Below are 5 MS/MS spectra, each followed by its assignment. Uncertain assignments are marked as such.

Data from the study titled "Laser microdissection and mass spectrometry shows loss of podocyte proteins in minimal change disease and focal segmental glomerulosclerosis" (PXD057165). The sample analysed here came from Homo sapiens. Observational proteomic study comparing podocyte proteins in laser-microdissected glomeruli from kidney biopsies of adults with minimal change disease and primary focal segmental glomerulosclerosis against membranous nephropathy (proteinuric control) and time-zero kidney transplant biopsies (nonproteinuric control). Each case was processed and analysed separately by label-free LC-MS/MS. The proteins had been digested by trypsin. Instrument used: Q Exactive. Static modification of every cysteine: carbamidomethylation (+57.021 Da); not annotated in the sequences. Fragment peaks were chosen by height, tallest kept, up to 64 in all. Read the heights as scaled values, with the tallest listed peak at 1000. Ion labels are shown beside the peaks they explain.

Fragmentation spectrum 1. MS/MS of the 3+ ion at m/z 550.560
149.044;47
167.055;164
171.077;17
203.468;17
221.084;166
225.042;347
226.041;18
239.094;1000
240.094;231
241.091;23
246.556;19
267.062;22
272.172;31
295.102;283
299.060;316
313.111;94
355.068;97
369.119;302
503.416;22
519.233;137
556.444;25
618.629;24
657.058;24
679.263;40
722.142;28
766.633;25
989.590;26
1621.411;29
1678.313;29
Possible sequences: unassigned

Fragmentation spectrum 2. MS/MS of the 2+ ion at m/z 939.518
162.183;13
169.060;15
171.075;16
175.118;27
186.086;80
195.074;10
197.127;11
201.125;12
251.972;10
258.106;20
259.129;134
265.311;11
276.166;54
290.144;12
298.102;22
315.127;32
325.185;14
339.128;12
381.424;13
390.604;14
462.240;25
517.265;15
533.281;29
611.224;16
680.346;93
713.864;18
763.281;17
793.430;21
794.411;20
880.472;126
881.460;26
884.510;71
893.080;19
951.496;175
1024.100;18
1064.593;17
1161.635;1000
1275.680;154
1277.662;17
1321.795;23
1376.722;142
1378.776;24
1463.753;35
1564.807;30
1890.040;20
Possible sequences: unknown

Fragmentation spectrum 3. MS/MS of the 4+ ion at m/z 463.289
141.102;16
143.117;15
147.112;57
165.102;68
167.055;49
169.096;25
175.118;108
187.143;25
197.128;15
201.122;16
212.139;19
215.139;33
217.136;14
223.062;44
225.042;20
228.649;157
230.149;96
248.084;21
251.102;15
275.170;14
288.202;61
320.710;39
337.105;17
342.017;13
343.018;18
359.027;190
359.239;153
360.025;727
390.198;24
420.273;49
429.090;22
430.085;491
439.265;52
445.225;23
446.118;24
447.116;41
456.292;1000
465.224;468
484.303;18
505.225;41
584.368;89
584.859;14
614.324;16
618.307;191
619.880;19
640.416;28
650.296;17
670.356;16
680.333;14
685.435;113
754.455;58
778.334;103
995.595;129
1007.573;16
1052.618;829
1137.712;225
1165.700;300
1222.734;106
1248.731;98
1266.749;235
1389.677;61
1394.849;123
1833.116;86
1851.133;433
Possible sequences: unassigned

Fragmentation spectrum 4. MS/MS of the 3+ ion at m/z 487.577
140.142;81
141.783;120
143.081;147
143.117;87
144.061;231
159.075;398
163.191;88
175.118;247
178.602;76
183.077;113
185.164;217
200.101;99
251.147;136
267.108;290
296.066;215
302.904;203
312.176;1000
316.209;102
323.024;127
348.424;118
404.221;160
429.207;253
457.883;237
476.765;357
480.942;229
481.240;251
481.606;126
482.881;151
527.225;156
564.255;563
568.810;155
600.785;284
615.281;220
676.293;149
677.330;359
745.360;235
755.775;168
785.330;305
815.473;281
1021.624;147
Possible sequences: none found

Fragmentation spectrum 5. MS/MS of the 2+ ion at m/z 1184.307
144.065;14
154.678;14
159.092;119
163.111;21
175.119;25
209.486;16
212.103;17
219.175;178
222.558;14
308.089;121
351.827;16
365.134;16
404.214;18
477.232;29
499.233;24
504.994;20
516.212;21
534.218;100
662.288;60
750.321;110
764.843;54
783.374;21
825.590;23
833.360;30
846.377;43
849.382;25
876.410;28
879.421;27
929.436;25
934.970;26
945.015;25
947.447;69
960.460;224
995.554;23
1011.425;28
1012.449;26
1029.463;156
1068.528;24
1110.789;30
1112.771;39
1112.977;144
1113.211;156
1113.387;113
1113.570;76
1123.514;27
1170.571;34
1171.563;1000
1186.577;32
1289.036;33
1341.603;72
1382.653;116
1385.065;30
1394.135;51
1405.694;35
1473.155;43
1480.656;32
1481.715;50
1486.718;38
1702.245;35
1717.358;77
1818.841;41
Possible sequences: not identified